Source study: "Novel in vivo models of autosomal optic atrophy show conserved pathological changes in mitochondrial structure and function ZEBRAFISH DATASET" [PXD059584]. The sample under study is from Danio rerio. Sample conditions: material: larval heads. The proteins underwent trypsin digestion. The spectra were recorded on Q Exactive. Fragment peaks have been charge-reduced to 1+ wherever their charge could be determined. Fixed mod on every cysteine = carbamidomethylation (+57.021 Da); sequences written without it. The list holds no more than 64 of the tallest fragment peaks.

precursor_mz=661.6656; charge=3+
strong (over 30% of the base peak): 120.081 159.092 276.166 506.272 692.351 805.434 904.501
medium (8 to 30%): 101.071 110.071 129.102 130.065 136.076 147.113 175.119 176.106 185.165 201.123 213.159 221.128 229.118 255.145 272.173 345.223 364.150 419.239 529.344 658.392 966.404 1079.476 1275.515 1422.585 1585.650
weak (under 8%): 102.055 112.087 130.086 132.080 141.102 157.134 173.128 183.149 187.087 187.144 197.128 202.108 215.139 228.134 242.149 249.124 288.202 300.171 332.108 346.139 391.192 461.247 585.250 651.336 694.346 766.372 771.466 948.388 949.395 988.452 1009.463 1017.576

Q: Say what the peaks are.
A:
mz,ion
175.119,y1+
272.173,y2+
419.239,y3+
506.272,y4+
692.351,y5+
805.434,y6+
904.501,y7+
249.124,b2+
364.150,b3+
966.404,b9+
255.145,y2-NH3+
346.139,b3-H2O+
948.388,b9-H2O+
221.128,a2+
185.165,LV-CO internal
187.144,IT-CO internal
197.128,IT-H2O internal
201.123,DI-CO internal
213.159,LV internal
215.139,IT internal
229.118,DI internal
300.171,IW internal
332.108,TDD internal
112.087,Imm-R-NH3
120.081,Imm-F
159.092,Imm-W

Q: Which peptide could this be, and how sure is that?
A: FTDITDDSALVIWSFPR
How sure: 0.99
Lower-ranked matches: none found

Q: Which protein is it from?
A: Fibronectin (fn1b, A2CEW3), residues 1007 to 1023.

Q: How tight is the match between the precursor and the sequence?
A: The theoretical m/z is 661.6668, which gives an error of -1.8 ppm.